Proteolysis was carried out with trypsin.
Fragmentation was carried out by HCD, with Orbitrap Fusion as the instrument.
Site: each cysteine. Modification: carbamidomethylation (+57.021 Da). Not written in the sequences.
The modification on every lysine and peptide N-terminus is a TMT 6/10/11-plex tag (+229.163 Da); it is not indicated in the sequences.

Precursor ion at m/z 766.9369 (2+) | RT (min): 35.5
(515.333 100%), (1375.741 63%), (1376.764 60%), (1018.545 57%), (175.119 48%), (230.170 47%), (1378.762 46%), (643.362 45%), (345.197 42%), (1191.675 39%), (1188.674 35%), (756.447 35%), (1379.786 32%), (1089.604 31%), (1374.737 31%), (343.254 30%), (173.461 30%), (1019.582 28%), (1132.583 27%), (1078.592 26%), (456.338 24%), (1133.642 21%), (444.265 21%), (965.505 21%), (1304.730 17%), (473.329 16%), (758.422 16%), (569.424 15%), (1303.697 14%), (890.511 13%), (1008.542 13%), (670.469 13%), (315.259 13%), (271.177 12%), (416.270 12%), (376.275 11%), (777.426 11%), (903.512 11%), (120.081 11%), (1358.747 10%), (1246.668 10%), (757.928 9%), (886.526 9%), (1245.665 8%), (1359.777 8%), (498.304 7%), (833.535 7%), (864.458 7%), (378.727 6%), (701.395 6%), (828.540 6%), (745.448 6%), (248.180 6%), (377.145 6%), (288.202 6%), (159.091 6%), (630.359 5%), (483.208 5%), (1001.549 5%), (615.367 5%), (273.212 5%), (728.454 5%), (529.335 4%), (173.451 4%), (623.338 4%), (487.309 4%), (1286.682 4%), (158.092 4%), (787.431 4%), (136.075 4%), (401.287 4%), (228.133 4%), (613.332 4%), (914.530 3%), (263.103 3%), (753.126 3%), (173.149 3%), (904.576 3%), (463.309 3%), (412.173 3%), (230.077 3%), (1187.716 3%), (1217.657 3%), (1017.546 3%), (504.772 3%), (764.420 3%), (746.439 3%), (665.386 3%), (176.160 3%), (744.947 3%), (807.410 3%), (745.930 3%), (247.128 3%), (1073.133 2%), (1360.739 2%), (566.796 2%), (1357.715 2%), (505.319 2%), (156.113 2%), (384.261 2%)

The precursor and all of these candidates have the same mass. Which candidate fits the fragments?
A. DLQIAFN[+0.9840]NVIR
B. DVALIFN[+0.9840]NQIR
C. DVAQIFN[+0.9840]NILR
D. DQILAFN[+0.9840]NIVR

It's C: DVAQIFN[+0.9840]NILR.

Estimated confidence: 99%
Peaks accounted for:
175.12 → y1
288.20 → y2
401.29 → y3
515.33 → y4
630.36 → y5
777.43 → y6
890.51 → y7
1089.60 → y9
1188.67 → y10
345.20 → b1
444.27 → b2
643.36 → b4
756.45 → b5
903.51 → b6
1018.55 → b7
1132.58 → b8
1245.67 → b9
1358.75 → b10
158.09 → y1-NH3
271.18 → y2-NH3
384.26 → y3-NH3
498.30 → y4-NH3
613.33 → y5-NH3
1001.55 → y8-NH3
416.27 → a2
487.31 → a3
615.37 → a4
728.45 → a5
757.93 → parent-H2O 2+
758.42 → parent-NH3 2+
228.13 → internal-NI
230.08 → internal-N[+0.9840]N
263.10 → internal-FN[+0.9840]
377.15 → internal-FN[+0.9840]N
120.08 → immonium F
230.17 → intact tag
1246.67 → b9 13C